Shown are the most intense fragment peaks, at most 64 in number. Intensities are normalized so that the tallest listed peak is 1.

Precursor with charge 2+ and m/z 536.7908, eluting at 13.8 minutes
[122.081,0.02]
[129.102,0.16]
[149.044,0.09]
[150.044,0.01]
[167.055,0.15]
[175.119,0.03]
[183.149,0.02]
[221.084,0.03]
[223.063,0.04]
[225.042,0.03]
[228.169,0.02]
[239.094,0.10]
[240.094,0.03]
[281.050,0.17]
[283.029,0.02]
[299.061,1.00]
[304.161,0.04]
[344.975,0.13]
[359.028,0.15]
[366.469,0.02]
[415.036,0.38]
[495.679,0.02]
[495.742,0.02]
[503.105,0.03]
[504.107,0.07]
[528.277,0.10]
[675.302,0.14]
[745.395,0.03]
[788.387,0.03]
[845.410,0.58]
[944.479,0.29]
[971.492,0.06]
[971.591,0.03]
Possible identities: {"KVGINQEER": "99%"}
Modified residues: none
Theoretical neutral mass: 1071.5673 Da
Bond coverage: 6 of 8
Protein: Uncharacterized protein (SS50377_16654, V6LGF9)
Location: 986-994
Organism: Spironucleus salmonicida
Neutral mass: 1071.567 Da
Residues whose order the peaks leave open: N5-E7
Peak labels:
175.119	y1
228.169	b2
304.161	y2
528.277	p-NH3++
675.302	y5
788.387	y6
845.410	y7
944.479	y8

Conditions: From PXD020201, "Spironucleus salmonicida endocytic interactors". Material from Spironucleus salmonicida was analysed. The sample: extract: native anti-HA co-immunoprecipitation eluate. The digestion used trypsin. For these measurements the instrument was Orbitrap Fusion Lumos.